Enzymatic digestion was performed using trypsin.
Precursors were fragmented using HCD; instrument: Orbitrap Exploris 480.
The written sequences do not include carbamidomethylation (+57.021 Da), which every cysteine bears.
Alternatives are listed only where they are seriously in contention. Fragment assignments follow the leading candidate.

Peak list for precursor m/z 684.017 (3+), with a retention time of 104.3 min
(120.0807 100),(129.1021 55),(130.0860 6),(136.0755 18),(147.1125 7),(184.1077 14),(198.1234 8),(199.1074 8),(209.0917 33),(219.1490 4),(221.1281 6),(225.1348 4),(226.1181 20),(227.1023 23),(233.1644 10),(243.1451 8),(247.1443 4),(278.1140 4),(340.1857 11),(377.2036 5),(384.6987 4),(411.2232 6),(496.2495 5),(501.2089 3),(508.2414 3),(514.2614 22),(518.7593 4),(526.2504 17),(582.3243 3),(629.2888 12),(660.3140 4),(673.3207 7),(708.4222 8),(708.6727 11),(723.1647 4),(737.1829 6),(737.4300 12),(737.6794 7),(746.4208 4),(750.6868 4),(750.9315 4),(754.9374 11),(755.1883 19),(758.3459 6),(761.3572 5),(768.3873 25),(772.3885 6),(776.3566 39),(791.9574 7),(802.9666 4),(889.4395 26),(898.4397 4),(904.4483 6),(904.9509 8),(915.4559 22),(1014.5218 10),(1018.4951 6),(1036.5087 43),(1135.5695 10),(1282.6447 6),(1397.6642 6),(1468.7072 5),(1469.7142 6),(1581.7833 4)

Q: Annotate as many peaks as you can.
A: Imm-F 120.0807; y1-H2O 129.1021; y1-NH3 130.0860; y1 147.1125; internal PE-CO 199.1074; internal PE-H2O 209.0917; internal FV-CO 219.1490; b2-H2O 225.1348; b2-NH3 226.1181; internal PE 227.1023; b2 243.1451; internal FV 247.1443; internal PEL 340.1857; y3 377.2036; b7++ 384.6987; internal PELA 411.2232; y4-H2O 496.2495; internal FDHT 501.2089; y4 514.2614; y8++ 518.7593; internal PELAD 526.2504; b5 582.3243; y5 629.2888; internal PELADF 673.3207; y6-H2O 758.3459; b7 768.3873; y6 776.3566; y7 889.4395; y15++ 904.4483; y15++ 13C 904.9509; b8 915.4559; b9 1014.5218; y8-H2O 1018.4951; y8 1036.5087; y9 1135.5695; y10 1282.6447; y11 1397.6642; y12 1468.7072; y12 13C 1469.7142; y13 1581.7833

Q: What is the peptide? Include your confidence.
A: NKPELADFVFIFDHTEK
Posterior probability: 99%